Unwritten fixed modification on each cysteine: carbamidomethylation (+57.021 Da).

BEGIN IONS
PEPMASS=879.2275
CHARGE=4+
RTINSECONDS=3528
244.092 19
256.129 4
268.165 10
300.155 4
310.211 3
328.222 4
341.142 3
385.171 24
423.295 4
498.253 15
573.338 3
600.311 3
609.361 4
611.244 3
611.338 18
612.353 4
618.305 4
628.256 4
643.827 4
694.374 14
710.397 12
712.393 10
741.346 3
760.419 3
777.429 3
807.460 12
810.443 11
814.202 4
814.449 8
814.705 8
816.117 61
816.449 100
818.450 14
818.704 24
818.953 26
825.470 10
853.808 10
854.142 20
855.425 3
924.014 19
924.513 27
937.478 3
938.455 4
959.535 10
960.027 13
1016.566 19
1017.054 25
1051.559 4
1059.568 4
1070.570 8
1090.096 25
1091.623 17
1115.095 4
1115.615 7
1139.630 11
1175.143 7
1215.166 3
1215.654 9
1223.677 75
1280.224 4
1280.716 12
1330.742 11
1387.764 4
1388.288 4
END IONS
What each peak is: b2 (244.092), PTG internal (256.129), PAV internal (268.165), GEL internal (300.155), LLT-H2O internal (310.211), LLT internal (328.222), b3 (341.142), EPTG internal (385.171), y5 (573.338), PAVFNA internal (600.311), PTGELL internal (611.338), b6 (628.256), y6 (710.397), b7 (741.346), y14-NH3++ (810.443), y22+++ (816.117), y22+++ M+1 (816.449), y14++ (818.953), y23+++ (853.808), y23+++ M+1 (854.142), y16++ (924.014), y16++ M+1 (924.513), b9-H2O (937.478), b9-NH3 (938.455), y17++ (959.535), y18++ (1016.566), y9 (1070.570), y19++ (1090.096), b21-NH3++ (1115.095), y20++ (1139.630), y21++ (1175.143), y22-NH3++ (1215.166), y22++ (1223.677), y23++ (1280.224), y24++ (1330.742)
Putative peptide: NEPTGELLTLPAVFNAPIRPDVVNFVHQNIAK
Estimated confidence: almost certain
Runners-up: none found
PTMs: none | Precursor error: +0.8 ppm | Matched intensity: 70% | From protein: Large ribosomal subunit protein uL4 C-terminal domain-containing protein (NEZAVI_LOCUS934, A0A9P0E3P1) | Protein's organism: Nezara viridula | Order not shown by the fragments: N1-E2, T4-E6, P17-I18, R19-V23, N24-V26, Q28-K32

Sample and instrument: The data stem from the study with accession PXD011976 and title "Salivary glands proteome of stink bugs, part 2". Origin (species): Nezara viridula. Sample conditions: material: salivary glands; sex and stage: mature female; extract: soluble protein extract, trypsin digest. enzyme=trypsin. Analysis was carried out on Q Exactive Plus.